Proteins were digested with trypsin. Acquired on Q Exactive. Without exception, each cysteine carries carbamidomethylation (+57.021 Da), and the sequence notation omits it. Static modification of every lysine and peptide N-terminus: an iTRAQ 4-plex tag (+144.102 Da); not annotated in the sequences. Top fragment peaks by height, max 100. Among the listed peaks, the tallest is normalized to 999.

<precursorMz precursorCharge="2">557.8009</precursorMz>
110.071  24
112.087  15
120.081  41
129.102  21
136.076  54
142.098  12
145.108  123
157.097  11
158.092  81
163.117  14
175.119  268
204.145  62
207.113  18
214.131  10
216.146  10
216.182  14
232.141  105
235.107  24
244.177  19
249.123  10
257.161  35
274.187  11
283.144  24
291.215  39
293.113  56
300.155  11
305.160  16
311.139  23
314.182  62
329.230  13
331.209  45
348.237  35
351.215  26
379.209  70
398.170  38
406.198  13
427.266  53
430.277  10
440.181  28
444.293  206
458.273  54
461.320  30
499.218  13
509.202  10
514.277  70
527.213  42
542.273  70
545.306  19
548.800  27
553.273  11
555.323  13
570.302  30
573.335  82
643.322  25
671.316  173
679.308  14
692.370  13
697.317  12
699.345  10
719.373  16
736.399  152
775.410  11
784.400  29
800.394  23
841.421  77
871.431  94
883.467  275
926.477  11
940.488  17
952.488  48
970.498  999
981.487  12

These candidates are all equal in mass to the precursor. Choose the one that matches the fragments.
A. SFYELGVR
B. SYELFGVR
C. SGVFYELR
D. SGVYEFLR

Result: A, SFYELGVR. Matching b and y ions: 14 for A, 8 for B, 4 for C and 4 for D.

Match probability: 0.99
Interpreted peaks: 112.087 (immonium R-NH3), 120.081 (immonium F), 129.102 (internal GV-CO), 136.076 (immonium Y), 145.108 (intact tag), 157.097 (internal GV), 158.092 (y_1-NH3), 175.119 (y_1), 204.145 (a_1), 232.141 (b_1), 257.161 (y_2-NH3), 274.187 (y_2), 283.144 (internal FY-CO), 293.113 (internal YE), 300.155 (internal ELG), 311.139 (internal FY), 314.182 (y_3-NH3), 331.209 (y_3), 351.215 (a_2), 379.209 (b_2), 406.198 (internal YEL), 427.266 (y_4-NH3), 440.181 (internal FYE), 444.293 (y_4), 514.277 (a_3), 542.273 (b_3), 548.800 (p-H2O++), 555.323 (y_5-H2O), 573.335 (y_5), 643.322 (a_4), 671.316 (b_4), 719.373 (y_6-NH3), 736.399 (y_6), 784.400 (b_5), 841.421 (b_6), 883.467 (y_7), 940.488 (b_7)